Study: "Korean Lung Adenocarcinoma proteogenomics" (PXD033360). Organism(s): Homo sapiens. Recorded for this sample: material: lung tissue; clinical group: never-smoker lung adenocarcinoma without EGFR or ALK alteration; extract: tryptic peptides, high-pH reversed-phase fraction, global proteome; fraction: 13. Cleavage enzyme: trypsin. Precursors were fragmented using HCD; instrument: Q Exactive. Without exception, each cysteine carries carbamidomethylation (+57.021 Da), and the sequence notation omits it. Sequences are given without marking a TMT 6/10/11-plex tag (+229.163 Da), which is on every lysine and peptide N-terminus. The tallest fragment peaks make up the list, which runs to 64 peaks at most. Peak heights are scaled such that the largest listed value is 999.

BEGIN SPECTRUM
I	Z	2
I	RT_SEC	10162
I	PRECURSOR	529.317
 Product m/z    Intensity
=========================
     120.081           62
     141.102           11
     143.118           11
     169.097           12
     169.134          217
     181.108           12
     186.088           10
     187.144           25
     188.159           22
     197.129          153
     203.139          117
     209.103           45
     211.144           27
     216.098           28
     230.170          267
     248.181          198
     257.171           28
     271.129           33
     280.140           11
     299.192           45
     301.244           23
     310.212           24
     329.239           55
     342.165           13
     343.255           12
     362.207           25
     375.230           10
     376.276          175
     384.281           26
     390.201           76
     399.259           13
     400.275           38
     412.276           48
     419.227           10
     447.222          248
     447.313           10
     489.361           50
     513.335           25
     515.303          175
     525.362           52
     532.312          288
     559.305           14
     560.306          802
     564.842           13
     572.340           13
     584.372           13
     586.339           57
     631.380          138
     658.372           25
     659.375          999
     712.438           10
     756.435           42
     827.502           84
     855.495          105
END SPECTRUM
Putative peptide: CGLVPVLA
Conf.: 95%
Modifications: only the fixed ones
Backbone bonds with an ion: 6 of 7
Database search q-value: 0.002
Precursor neutral mass: 1056.619 Da
Termini: one end was not made by the enzyme
Annotated peaks:
b4: 659.375
b3: 560.306
a3: 532.312
intact tag: 230.170
b2: 447.222
internal VP-CO: 169.134
internal VP: 197.129
a4: 631.380
y2: 203.139
b6: 855.495
a6: 827.502
b1: 390.201
b5: 756.435
a1: 362.207
internal LVP: 310.212
y4: 399.259
a2: 419.227